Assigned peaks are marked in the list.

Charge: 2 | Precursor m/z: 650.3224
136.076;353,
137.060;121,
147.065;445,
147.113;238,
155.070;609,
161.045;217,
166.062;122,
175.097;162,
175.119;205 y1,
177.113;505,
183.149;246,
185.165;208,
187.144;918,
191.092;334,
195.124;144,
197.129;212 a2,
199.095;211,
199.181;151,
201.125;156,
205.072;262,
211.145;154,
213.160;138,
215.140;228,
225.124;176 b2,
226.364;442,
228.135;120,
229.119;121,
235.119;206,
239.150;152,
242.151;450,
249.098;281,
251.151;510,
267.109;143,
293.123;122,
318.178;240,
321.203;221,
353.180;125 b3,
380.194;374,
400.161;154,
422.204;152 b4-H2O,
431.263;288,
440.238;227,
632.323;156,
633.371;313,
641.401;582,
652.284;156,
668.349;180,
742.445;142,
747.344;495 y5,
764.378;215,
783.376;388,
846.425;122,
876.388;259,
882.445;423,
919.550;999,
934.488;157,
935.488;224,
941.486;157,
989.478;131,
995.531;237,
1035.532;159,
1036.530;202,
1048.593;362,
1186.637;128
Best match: [Gln->pyro-Glu]-QLQSIWEQER - 90%
Elemental formula: C57H86N16O19 | Explained intensity: 8% | Bond coverage: 4 of 9 | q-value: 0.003 | Precursor neutral mass: 1298.630 Da | Residues the ladder does not order: Q1-L2, S4-I5, W6-E9

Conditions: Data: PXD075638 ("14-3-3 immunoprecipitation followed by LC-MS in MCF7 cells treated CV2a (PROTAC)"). Organism of origin: Homo sapiens. Sample conditions: strain: MCF7; material: cells; extract: pan-14-3-3 immunoprecipitation. The digestion used trypsin. The fragmentation method was HCD, and the measurements were made on Orbitrap Exploris 480.